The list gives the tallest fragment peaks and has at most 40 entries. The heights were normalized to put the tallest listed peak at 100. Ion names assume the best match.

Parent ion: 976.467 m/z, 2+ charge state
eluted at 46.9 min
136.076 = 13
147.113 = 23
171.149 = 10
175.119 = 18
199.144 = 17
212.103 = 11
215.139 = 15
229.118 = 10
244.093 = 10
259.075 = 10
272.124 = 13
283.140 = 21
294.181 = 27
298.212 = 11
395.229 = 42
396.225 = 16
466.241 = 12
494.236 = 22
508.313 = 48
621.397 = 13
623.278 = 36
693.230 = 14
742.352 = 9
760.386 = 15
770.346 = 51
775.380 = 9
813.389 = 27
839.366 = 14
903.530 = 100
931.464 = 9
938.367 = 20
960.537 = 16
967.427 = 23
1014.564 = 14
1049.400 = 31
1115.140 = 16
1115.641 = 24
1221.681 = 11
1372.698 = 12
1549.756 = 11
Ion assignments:
m/z 147.113: y1+ +K
m/z 294.181: y2+ +F
m/z 395.229: y3+ +T
m/z 508.313: y4+ +L
m/z 621.397: y5+ +I
m/z 903.530: y8+ +PNA
m/z 244.093: b3+ +AGD
m/z 494.236: b5+ +IH
m/z 623.278: b6+ +E
m/z 770.346: b7+ +F
m/z 1049.400: b9+ +C(triox)Q
m/z 1014.564: y9-NH3+
m/z 466.241: a5+
m/z 742.352: a7+
m/z 212.103: internal PN
m/z 215.139: internal LT
m/z 229.118: internal DI
m/z 283.140: internal PNA
m/z 298.212: internal AIL
m/z 396.225: internal PNAI
Proposed peptide: AGDIHEFC(triox)QPNAILTFK
Probability: 0.90
Mods: trioxidation on C8
Theoretical neutral mass: 1950.9146 Da
Bond coverage: 10 of 16
Organism: Acetivibrio thermocellus
Precursor neutral mass: 1950.919 Da

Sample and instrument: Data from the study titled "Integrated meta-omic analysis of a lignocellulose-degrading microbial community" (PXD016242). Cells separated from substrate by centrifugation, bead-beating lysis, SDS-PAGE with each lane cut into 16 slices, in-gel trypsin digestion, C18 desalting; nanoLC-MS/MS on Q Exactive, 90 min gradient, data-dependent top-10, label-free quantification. The protease here was trypsin. Instrument: Q Exactive; fragmentation: HCD.